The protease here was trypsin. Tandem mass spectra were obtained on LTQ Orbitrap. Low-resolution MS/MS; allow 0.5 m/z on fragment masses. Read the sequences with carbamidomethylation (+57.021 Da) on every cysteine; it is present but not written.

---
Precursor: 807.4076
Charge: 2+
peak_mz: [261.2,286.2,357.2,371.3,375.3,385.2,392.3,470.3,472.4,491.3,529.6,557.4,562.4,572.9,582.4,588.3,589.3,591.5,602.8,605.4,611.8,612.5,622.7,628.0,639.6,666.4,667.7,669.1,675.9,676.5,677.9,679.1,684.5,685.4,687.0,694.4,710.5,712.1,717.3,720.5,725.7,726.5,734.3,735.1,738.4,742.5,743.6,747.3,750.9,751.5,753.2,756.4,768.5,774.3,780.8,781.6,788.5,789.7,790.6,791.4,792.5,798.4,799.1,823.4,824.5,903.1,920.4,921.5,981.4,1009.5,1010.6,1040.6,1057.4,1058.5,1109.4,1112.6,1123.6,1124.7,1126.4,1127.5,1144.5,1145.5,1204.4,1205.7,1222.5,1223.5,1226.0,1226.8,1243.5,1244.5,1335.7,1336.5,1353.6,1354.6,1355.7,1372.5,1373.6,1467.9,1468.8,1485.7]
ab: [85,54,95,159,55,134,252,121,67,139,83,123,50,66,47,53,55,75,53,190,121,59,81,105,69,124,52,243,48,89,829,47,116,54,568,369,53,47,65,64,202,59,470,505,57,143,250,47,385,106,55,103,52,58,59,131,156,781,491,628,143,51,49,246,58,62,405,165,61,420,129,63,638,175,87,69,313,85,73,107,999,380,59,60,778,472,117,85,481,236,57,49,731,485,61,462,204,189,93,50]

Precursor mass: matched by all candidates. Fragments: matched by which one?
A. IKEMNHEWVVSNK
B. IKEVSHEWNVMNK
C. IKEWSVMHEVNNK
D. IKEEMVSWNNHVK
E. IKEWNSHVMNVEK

Best fit: B

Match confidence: very high
Peak annotations: 261.2 y2 | 371.3 b3 | 392.3 y3 | 470.3 b4 | 491.3 y4 | 557.4 b5 | 572.9 y9(2+) | 588.3 y5-NH3 | 605.4 y5 | 611.8 b10(2+) | 666.4 a6 | 676.5 b6-H2O | 687.0 y11(2+) | 694.4 b6 | 734.3 b12(2+) | 750.9 y12(2+) | 774.3 y6-NH3 | 791.4 y6 | 792.5 y6 isotope | 798.4 precursor-H2O(2+) | 823.4 b7 | 824.5 b7 isotope | 920.4 y7 | 921.5 y7 isotope | 981.4 a8 | 1009.5 b8 | 1010.6 b8 isotope | 1057.4 y8 | 1058.5 y8 isotope | 1123.6 b9 | 1124.7 b9 isotope | 1126.4 y9-H2O | 1127.5 y9-NH3 | 1144.5 y9 | 1145.5 y9 isotope | 1205.7 b10-NH3 | 1222.5 b10 | 1223.5 b10 isotope | 1243.5 y10 | 1244.5 y10 isotope | 1335.7 b11-H2O | 1353.6 b11 | 1354.6 b11 isotope | 1372.5 y11 | 1373.6 y11 isotope | 1467.9 b12 | 1468.8 b12 isotope